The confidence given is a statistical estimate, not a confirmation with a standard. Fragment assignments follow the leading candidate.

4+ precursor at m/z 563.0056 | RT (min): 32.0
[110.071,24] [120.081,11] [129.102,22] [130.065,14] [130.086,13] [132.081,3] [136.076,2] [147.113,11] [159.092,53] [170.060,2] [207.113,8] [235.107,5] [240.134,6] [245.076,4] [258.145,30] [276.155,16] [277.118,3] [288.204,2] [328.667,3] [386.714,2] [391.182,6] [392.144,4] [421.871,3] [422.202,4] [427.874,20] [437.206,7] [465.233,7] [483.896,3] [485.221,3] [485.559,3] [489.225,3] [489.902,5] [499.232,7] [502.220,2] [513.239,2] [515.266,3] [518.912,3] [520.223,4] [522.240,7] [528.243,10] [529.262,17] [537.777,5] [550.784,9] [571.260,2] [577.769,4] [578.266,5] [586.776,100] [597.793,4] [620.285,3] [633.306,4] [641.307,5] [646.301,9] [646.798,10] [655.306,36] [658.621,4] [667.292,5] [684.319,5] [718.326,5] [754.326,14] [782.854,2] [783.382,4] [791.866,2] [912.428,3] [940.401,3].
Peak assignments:
586.776	b9²⁺
159.092	W immonium
655.306	b10²⁺
258.145	y2-H2O
110.071	H immonium
129.102	y1-H2O
529.262	b8²⁺
276.155	y2
754.326	y6
130.086	y1-NH3
147.113	y1
120.081	F immonium
646.798	b10-NH3²⁺
528.243	b12³⁺
646.301	b10-H2O²⁺
207.113	internal-SF-CO
465.233	b7²⁺
437.206	b10³⁺
499.232	b11³⁺
391.182	y3
684.319	b5-NH3
667.292	y5
578.266	b9-NH3²⁺
235.107	internal-SF
783.382	b6-NH3
658.621	b15³⁺
520.223	y4
392.144	internal-FED
577.769	b9-H2O²⁺
245.076	internal-ED
940.401	y7
620.285	b14³⁺
277.118	internal-FE
515.266	b4
912.428	b7-NH3
791.866	b12²⁺
782.854	b12-H2O²⁺
Candidate: DRRSWVEQDHWSFEDEK, 0.99
Modified residues: none
Calculated mass: 2247.9934 Da
Residues whose order the peaks leave open: D1-S4, W5-E7

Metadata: Sample details: run type: standard. Precursors were fragmented using HCD. These are synthetic peptides, not a digest.